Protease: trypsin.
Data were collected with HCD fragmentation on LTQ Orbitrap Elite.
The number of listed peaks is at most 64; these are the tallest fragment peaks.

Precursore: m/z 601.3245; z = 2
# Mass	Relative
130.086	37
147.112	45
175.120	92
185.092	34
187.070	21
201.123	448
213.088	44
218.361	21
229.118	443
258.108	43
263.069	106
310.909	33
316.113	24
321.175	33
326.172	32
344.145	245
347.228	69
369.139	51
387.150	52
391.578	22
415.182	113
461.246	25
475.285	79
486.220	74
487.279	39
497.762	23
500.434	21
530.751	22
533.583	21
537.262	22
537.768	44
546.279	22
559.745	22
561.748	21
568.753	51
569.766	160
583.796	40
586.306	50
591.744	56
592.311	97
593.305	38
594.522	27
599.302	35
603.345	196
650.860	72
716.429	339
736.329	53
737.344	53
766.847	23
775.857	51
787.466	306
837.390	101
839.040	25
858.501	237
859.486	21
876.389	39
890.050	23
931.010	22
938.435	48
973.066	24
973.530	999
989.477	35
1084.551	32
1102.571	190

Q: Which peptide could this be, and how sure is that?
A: VEDAALQQSLK
Chance of being right: 0.99
Could also be: none

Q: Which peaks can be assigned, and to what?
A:
ion	m/z
y1	147.112
y3	347.228
y4	475.285
y5	603.345
y6	716.429
y7	787.466
y8	858.501
y9	973.530
y10	1102.571
b2	229.118
b3	344.145
b4	415.182
b5	486.220
b6	599.302
y1-NH3	130.086
a2	201.123
internal-DA	187.070
internal-DAA	258.108
internal-EDA	316.113
internal-EDAA	387.150

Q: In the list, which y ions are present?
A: y1, y3, y4, y5, y6, y7, y8, y9 and y10.